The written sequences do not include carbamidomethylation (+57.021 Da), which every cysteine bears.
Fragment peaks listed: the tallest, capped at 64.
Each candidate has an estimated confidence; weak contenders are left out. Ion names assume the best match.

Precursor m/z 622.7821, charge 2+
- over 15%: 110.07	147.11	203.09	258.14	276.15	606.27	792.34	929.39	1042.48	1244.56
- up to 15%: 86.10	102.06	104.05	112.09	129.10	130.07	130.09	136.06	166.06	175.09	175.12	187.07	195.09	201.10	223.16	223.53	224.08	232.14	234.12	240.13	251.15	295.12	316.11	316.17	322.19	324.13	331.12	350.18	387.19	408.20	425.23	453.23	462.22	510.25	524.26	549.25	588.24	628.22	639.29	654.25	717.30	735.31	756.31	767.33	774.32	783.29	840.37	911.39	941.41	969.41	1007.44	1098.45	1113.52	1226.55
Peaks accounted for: 147.11 y1+ +K, 276.15 y2+ +E, 462.22 y4+ +GE, 549.25 y5+ +S, 606.27 y6+ +G, 735.31 y7+ +E, 792.34 y8+ +G, 929.39 y9+ +H, 1042.48 y10+ +L, 1113.52 y11+ +A, 203.09 b2+ +MA, 316.17 b3+ +L, 453.23 b4+ +H, 510.25 b5+ +G, 639.29 b6+ +E, 840.37 b9+ +GSG, 969.41 b10+ +E, 1098.45 b11+ +E, 129.10 y1-H2O+, 130.09 y1-NH3+, 258.14 y2-H2O+, 387.19 y3-H2O+, 717.30 y7-H2O+, 911.39 y9-H2O+, 175.09 a2+, 425.23 a4+, 941.41 a10+, 1244.56 parent+, 187.07 internal GE, 195.09 internal HG, 223.16 internal LH-CO, 251.15 internal LH, 316.11 internal GEE, 322.19 internal ALH, 324.13 internal HGE, 331.12 internal GEGS, 86.10 immonium L/I, 102.06 immonium E, 104.05 immonium M, 110.07 immonium H
ID: MALHGEGSGEEK, 99%
Molecular formula: C50H81N15O20S
Explained intensity: 88%
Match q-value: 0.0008
Residues the ladder does not order: none

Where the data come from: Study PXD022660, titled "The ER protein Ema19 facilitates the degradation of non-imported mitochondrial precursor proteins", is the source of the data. The study covers Chlamydomonas reinhardtii and Saccharomyces cerevisiae. Enzyme: trypsin. The spectra were recorded on Q Exactive HF. Note that fragments of known charge are reported as if singly charged.